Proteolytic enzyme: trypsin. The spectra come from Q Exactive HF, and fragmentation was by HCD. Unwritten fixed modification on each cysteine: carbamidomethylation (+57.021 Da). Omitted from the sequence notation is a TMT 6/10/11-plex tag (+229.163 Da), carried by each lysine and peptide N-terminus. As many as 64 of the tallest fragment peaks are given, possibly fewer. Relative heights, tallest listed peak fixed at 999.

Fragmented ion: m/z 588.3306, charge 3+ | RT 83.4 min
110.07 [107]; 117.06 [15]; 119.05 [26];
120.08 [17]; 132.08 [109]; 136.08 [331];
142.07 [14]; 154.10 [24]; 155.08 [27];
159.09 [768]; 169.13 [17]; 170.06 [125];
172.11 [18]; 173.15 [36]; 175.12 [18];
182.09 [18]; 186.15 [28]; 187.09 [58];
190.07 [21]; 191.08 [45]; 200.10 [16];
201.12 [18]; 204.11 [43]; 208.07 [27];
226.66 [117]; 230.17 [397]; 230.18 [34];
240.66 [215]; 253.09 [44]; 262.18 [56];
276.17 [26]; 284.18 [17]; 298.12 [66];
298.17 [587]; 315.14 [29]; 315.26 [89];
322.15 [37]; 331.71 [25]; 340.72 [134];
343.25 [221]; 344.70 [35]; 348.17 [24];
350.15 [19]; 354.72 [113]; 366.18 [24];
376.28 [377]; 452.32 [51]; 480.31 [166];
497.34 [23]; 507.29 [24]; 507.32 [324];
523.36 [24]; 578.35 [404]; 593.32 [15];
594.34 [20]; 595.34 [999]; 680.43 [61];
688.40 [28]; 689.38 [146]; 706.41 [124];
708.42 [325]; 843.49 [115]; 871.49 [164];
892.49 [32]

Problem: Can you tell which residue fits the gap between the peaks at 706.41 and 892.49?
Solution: It works out to 186.08, which fits tryptophan (W) (residue mass 186.08).

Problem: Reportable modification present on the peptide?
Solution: No modifications to list.

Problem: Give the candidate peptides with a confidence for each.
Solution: LHDLYWQAMK
ID confidence: 0.99

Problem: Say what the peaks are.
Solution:
376.28  y1
507.32  y2
578.35  y3
706.41  y4
892.49  y5
343.25  b1
480.31  b2
240.66  b2++
595.34  b3
298.17  b3++
708.42  b4
354.72  b4++
871.49  b5
593.32  b7++
688.40  y4-H2O
689.38  y4-NH3
315.26  a1
452.32  a2
680.43  a4
843.49  a5
172.11  int. QA-CO
200.10  int. QA
253.09  int. HD
315.14  int. WQ
322.15  int. YW-CO
350.15  int. YW
366.18  int. HDL
110.07  imm(H)
136.08  imm(Y)
159.09  imm(W)
230.17  whole tag